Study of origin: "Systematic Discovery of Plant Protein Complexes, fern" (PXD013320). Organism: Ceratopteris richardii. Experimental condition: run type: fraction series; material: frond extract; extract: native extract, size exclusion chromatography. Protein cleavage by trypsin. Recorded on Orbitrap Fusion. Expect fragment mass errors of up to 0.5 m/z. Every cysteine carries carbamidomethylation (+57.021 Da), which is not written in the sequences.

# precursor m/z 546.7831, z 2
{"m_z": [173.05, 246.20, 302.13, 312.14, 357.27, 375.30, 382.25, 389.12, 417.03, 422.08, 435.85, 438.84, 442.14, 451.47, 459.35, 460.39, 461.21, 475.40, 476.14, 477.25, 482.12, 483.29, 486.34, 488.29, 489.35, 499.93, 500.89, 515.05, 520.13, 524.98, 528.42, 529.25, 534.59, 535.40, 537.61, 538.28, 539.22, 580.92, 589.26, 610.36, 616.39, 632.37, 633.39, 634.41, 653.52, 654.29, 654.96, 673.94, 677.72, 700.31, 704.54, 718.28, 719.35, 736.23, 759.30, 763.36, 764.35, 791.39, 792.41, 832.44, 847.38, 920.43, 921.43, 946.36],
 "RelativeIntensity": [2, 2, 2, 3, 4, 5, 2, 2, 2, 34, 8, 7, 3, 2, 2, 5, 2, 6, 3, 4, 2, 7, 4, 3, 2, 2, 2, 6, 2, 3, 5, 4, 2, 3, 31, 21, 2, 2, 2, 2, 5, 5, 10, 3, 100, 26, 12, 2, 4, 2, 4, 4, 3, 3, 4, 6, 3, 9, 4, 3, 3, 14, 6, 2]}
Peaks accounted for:
- y3+ +PLK, 357.27
- y4+ +E, 486.34
- y5+ +F, 633.39
- y6+ +A, 704.54
- y7+ +S, 791.39
- y8+ +E, 920.43
- b3+ +TAE, 302.13
- b4+ +S, 389.12
- b5+ +A, 460.39
- b7+ +FE, 736.23
- b9+ +PL, 946.36
- y5-NH3+, 616.39
- b5-H2O+, 442.14
- b6-H2O+, 589.26
- b7-H2O+, 718.28
- parent-H2O++, 537.61
- b5+ isotope, 461.21
- y5+ isotope, 634.41
- y7+ isotope, 792.41
- y8+ isotope, 921.43
Candidate peptides:
  TAESAFEPLK (prob. 0.99)
Modified residues: none
Formula: C49H77N11O17
Monoisotopic mass: 1091.5499 Da
Precursor mass error: +1.6 ppm
Share of listed intensity explained: 27%
Cleavages seen: 7 of 9
Measured neutral mass: 1091.552 Da